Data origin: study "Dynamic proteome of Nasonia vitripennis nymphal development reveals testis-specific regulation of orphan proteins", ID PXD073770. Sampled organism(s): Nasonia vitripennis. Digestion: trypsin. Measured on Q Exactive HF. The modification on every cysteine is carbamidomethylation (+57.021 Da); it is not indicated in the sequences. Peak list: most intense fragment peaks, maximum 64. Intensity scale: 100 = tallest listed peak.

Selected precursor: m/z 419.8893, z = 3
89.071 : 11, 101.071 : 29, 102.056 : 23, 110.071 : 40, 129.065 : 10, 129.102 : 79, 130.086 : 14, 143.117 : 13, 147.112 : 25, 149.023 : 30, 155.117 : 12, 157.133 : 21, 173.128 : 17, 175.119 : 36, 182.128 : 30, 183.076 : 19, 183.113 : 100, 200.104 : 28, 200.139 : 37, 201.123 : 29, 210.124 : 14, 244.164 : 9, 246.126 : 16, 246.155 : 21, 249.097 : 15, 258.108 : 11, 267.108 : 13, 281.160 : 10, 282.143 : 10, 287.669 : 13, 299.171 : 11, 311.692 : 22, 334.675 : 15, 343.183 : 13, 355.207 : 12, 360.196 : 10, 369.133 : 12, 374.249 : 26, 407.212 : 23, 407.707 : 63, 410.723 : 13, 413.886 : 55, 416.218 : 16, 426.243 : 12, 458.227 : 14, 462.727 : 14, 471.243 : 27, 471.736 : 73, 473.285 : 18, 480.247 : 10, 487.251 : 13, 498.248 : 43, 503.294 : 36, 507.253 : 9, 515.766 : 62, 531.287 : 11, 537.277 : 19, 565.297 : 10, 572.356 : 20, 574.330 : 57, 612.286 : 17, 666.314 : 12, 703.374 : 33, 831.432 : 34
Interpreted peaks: y1 +R 175.119, y2 +A 246.155, y3 +K 374.249, y4 +E 503.294, y5 +A 574.330, y5²⁺ 287.669, y6 +E 703.374, y7 +Q 831.432, y7²⁺ 416.218, y8²⁺ +Q 480.247, y9²⁺ +A 515.766, y10²⁺ +V 565.297, b3 +QVA 299.171, y6-H2O²⁺ 343.183, y7-H2O²⁺ 407.212, y7-NH3²⁺ 407.707, y8-H2O²⁺ 471.243, y8-NH3²⁺ 471.736, y9-NH3²⁺ 507.253, b2-H2O 210.124, b3-H2O 281.160, b3-NH3 282.143, b5-H2O 537.277, b6-H2O 666.314, b9-NH3²⁺ 498.248, a1 101.071, a2 200.139, prec-H2O³⁺ 413.886, internal-AQ 200.104, internal-QE 258.108, internal-EAEK 458.227, imm E 102.056
Candidates: {"QVAQQEAEKAR": "secure"}
Theoretical neutral mass: 1256.6473 Da
Precursor mass error: -1.0 ppm
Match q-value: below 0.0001
Protein: Prohibitin (100114121, A0A7M7QX96)
Protein positions: 187-197
Neutral mass: 1256.646 Da
Residues the ladder does not order: none